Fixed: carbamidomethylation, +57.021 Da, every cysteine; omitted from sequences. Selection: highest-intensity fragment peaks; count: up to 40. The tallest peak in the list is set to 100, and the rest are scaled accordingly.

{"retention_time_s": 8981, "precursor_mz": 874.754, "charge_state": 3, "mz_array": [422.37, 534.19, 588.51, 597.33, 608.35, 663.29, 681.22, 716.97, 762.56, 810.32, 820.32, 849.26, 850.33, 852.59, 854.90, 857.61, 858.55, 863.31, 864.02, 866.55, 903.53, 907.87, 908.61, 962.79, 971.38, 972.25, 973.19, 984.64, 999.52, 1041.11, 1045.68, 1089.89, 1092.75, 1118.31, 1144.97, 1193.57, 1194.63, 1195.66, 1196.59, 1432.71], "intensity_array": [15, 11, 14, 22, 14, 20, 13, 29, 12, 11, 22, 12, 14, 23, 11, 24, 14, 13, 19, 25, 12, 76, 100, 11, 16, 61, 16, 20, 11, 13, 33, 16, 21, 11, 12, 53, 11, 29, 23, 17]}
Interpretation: (+42.01)-MESGSFQPGTGVAPATLVELSVSCR
Estimated confidence: strong, 90%
Other candidates: n/a
Modified residues: acetylation on the N-terminus; Elemental formula: C111H180N30O39S2; Share of listed intensity explained: 21%; Bonds covered: 7 of 24; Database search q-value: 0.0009; Neutral mass: 2621.240 Da
Fragment matches: 422.37 [y3], 608.35 [y5], 850.33 [y7], 907.87 [y18^2], 971.38 [y19^2], 534.19 [b5], 681.22 [b6], 1144.97 [b23^2], 663.29 [b6-H2O]

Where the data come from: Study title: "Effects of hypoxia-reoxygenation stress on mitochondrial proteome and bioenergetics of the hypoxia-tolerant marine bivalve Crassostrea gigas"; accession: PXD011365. Species sampled: Magallana gigas. The sample: material: gill mitochondria; extract: phosphoprotein-enriched mitochondrial proteins. Digestion protease: trypsin. Peptide fragmentation: CID. Fragment masses are of low resolution, good to about 0.5 m/z.